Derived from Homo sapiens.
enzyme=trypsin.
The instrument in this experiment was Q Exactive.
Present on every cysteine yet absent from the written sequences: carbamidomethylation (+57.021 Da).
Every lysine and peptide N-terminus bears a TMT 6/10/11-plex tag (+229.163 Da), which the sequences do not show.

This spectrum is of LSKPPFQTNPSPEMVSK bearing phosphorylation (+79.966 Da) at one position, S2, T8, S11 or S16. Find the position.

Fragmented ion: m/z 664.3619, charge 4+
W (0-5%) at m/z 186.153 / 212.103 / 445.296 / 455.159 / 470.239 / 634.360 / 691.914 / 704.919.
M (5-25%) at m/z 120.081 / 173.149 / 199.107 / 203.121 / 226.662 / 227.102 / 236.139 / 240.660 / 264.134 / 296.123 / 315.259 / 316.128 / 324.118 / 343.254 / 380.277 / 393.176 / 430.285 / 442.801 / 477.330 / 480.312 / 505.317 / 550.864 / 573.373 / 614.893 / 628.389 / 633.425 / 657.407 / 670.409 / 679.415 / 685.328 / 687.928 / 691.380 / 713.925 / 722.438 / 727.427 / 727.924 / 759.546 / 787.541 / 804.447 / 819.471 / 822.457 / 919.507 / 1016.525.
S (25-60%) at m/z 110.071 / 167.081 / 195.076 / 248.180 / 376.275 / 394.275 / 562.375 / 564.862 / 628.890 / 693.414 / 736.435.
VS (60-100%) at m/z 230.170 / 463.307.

Modification site S11, peptide LSKPPFQTNPS(ph)PEMVSK. The evidence from b8²⁺ at 679.415 and b9²⁺ at 736.435 fits S11 and not T8. y2 at 463.307, y3 at 562.375 and y4 at 693.414: consistent with S11, not with S16. b3²⁺ at 394.275, b7²⁺ at 628.890 and b9²⁺ at 736.435 can be matched with the modification on S11, but not with it on S2.

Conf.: probable, 90%
Alternatives: LSKPPFQT(ph)NPSPEMVSK, unlikely, 5%
Peak identities, assuming the first:
120.081: F immonium
199.107: int PE-CO
212.103: int NP
227.102: int PE
230.170: whole tag
315.259: a1
343.254: b1
376.275: y1
394.275: b3²⁺
430.285: b2
442.801: b4²⁺
445.296: y2-H2O
463.307: y2
470.239: int PPFQ
562.375: y3
564.862: b6²⁺
628.890: b7²⁺
670.409: b8-H2O²⁺
679.415: b8²⁺
685.328: int PPFQTN
693.414: y4
727.427: b9-H2O²⁺
727.924: b9-NH3²⁺
736.435: b9²⁺
759.546: a3
787.541: b3
804.447: y5-H2O
819.471: b11-H3PO4²⁺
822.457: y5
919.507: y6